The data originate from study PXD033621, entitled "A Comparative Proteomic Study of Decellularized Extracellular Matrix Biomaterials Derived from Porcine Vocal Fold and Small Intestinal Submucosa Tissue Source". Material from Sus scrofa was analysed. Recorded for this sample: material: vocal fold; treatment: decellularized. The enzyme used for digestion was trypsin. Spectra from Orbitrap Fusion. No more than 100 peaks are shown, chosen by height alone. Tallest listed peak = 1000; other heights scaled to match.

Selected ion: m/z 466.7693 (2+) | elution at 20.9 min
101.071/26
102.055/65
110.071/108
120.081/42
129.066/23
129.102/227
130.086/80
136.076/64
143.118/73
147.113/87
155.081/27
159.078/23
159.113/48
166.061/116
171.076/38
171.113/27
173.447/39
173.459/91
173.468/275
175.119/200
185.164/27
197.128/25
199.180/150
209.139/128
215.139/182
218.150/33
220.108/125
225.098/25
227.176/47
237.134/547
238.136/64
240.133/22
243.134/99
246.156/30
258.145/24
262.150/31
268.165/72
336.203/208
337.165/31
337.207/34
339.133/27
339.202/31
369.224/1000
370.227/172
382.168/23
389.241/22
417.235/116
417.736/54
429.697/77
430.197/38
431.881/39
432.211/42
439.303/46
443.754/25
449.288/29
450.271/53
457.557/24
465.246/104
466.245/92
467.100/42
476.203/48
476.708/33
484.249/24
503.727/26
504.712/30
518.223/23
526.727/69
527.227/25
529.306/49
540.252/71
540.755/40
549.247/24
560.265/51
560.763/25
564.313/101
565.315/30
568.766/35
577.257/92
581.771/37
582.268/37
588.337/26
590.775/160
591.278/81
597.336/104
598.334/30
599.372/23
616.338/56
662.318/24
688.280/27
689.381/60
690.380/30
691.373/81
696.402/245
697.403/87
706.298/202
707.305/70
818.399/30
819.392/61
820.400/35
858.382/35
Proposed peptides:
  VHVIDPPR (confidence 99%)
PTMs: none
Error: +0.1 ppm
Explained intensity: 42%
Bonds covered: 6 of 7
Observed mass: 931.524 Da
Residues the ladder does not order: none
Marked peaks:
  110.071 imm H
  175.119 y1
  209.139 a2
  237.134 b2
  238.136 b2 isotope
  336.203 b3
  337.207 b3 isotope
  369.224 y3
  370.227 y3 isotope
  417.235 y7++
  417.736 y7++ isotope
  449.288 b4
  465.246 int HVID
  484.249 y4
  564.313 b5
  565.315 b5 isotope
  597.336 y5
  598.334 y5 isotope
  696.402 y6
  697.403 y6 isotope